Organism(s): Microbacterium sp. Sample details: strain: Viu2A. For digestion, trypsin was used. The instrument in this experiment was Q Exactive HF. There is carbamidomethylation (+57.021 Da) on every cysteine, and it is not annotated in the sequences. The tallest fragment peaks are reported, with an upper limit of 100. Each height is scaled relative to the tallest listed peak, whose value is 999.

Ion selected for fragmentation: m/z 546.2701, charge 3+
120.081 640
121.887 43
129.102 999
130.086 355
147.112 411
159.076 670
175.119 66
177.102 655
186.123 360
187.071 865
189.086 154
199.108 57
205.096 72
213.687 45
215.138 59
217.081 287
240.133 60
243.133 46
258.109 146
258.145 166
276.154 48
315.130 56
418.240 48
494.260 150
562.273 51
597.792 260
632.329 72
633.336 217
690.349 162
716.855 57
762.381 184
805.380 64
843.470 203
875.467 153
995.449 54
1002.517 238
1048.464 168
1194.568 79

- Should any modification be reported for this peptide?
  Nope.

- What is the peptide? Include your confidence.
  DAAGKAGDSVRDAFEK
Match confidence: 99%

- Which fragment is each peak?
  {"147.112": "y1", "276.154": "y2", "494.260": "y4", "562.273": "y10^2", "1194.568": "y11", "597.792": "y11^2", "690.349": "y13^2", "187.071": "b2", "258.109": "b3", "315.130": "b4", "129.102": "y1-H2O", "130.086": "y1-NH3", "258.145": "y2-H2O", "716.855": "y14-H2O^2", "159.076": "a2", "186.123": "internal-GK", "120.081": "F immonium"}

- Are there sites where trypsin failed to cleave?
  Count: 2. Location: after K5 and R11.

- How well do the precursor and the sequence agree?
  m/z calculated: 546.2690. Resulting error: +2.0 ppm.

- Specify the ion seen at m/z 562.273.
  The m/z 562.273 peak is y10^2, meaning the last 10 residues (GDSVRDAFEK), charge 2+.

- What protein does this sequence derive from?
  CsbD family protein (NMQ05_15320, A0ACD4B4J5, Microbacterium maritypicum), residues 53 to 68.